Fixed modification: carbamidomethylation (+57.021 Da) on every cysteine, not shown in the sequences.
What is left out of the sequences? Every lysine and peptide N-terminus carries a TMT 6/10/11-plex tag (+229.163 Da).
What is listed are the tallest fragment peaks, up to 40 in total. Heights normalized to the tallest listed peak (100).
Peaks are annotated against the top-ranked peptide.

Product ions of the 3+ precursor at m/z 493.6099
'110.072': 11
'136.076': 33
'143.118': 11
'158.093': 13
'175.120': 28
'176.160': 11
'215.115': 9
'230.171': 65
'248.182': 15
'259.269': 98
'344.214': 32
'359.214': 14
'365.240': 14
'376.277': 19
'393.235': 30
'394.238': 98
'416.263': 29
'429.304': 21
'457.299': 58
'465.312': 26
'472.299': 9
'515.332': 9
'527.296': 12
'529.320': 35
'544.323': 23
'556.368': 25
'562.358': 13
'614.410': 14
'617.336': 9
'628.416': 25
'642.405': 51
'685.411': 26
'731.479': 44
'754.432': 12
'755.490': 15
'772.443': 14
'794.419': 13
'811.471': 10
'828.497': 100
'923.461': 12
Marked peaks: 175.120 = y1 +R, 416.263 = y4 +GAL, 544.323 = y5 +Q, 794.419 = y7 +SY, 923.461 = y8 +E, 344.214 = b1 +N, 457.299 = b2 +I, 556.368 = b3 +V, 685.411 = b4 +E, 772.443 = b5 +S, 158.093 = y1-NH3, 527.296 = y5-NH3, 754.432 = b5-H2O, 429.304 = a2, 136.076 = imm. Y, 230.171 = tag ion
ID: NIVESYQGALR, 0.99
Monoisotopic mass: 1477.8092 Da
Precursor error: -0.9 ppm
Protein's organism: Bacillus subtilis
Observed mass: 1477.808 Da
Probable second peptide in the scan: ELGLLGR, charge 2, m/z 493.81; its peaks: 472.299 = b2, 515.332 = y5, 529.320 = b3, 628.416 = y6, 642.405 = b4, 755.490 = b5

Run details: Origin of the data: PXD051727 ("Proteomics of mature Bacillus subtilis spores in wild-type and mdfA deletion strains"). The sample under study is from Bacillus subtilis PY79. Sample conditions: strain: PY79; material: mature spores; extract: high pH reversed-phase peptide fraction; fraction: 4. The proteins had been digested by trypsin. What were the spectra measured on? Orbitrap Fusion.